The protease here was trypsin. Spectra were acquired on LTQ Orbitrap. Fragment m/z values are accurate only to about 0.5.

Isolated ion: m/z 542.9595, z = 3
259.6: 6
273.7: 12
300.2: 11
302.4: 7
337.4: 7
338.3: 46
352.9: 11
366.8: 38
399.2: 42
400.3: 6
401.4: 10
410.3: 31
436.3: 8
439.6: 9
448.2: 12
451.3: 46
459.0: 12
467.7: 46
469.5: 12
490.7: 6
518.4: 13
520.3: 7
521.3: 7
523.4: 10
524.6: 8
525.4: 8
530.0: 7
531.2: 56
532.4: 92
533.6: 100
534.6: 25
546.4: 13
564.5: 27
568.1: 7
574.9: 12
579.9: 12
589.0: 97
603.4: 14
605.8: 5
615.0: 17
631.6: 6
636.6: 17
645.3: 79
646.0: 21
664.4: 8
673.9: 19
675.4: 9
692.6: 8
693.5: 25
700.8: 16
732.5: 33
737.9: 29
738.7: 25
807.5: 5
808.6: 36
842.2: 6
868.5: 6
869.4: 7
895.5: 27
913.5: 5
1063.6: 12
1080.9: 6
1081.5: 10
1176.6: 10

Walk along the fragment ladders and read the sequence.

The precursor at m/z 542.9595 with charge 3+ has a neutral mass of 1625.857 Da.

y ladder (C-terminus first), start = water + proton (19.018):
y 338.3: +319.3 = possibly R + Y (order not shown)
y 451.3: +113.0 = L/I
y 564.5: +113.2 = L/I
y 693.5: +129.0 = E
y 808.6: +115.1 = D
y 895.5: +86.9 = S
y 1081.5: +186.0 = possibly W, or A + D, or E + G, or S + V (order not shown)
The whole peptide (MH+) lies 545.4 above the last y ion, matching an open gap

b ions in order from the N-terminus, measured from a proton (1.007):
b2 300.2: +299.2 = possibly L/I + W (order not shown)
b3 399.2: +99.0 = V
b4 546.4: +147.2 = F
b5 603.4: +57.0 = G
b6 732.5: +129.1 = E
b 1176.6: +444.1 = an open gap

Sequence with mass gaps: [gap 299.2]VFGESDELL[gap 319.3]. L stands for leucine or isoleucine, which have the same mass.

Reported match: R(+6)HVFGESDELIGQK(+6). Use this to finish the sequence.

R(+6)H accounts for the 299.2 gap (calc. 299.180).
GQK(+6) accounts for the 319.3 gap (calc. 319.195).
Its calculated mass is 1625.856 Da, and the precursor gives 1625.857.

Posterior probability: 99%
Interpreted peaks: 300.2 (b2), 302.4 (b5^2+), 338.3 (y3), 366.8 (b6^2+), 399.2 (b3), 400.3 (b3 13C), 401.4 (b7-H2O^2+), 410.3 (b7^2+), 448.2 (y8^2+), 451.3 (y4), 459.0 (b8-H2O^2+), 467.7 (b8^2+), 518.4 (a4), 523.4 (b9-H2O^2+), 532.4 (b9^2+), 546.4 (b4), 564.5 (y5), 579.9 (b10-H2O^2+), 589.0 (b10^2+), 603.4 (b5), 605.8 (y11-H2O^2+), 615.0 (y11^2+), 636.6 (b11-H2O^2+), 645.3 (b11^2+), 664.4 (y12^2+), 673.9 (b12^2+), 675.4 (y6-H2O), 693.5 (y6), 732.5 (b6), 737.9 (b13^2+), 808.6 (y7), 895.5 (y8), 1063.6 (b9 or y10-H2O), 1081.5 (y10), 1176.6 (b10)